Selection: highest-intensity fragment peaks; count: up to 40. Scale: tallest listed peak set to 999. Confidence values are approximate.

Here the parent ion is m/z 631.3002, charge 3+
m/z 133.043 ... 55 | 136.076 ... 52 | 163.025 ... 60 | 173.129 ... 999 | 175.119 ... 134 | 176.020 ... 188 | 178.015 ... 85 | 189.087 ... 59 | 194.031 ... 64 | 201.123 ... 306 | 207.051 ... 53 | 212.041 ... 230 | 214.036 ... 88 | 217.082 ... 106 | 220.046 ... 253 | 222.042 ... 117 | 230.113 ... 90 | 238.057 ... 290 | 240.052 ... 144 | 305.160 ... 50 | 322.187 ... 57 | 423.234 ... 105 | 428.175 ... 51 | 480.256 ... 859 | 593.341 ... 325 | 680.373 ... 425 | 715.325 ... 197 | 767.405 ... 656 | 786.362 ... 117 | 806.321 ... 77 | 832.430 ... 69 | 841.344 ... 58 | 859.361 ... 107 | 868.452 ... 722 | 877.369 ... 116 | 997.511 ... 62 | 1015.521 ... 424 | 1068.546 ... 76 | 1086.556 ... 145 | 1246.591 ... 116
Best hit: TVSETQC[Carbamidomethyl]AFTSSLGTFR - firm
PTMs: carbamidomethylation on C7
Chemical formula: C80H126N22O29S
Monoisotopic mass: 1890.8782 Da
Mass error: +0.3 ppm
Intensity explained: 73%
Bonds covered: 12 of 16
Precursor neutral mass: 1890.879 Da
Labelled peaks:
- 133.043: immonium C(cam)
- 173.129: a2
- 175.119: y1
- 189.087: int TS
- 201.123: b2
- 217.082: int SE
- 230.113: int TQ
- 305.160: y2-NH3
- 322.187: y2
- 423.234: y3
- 480.256: y4
- 593.341: y5
- 680.373: y6
- 767.405: y7
- 859.361: b8-H2O
- 868.452: y8
- 877.369: b8
- 997.511: y9-H2O
- 1015.521: y9
- 1068.546: y10-H2O
- 1086.556: y10
- 1246.591: y11

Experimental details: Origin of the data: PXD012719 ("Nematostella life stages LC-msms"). Origin (species): Nematostella vectensis. For digestion, trypsin was used. The experiment used Q Exactive as its mass spectrometer. Fragment peaks have been charge-reduced to 1+ wherever their charge could be determined.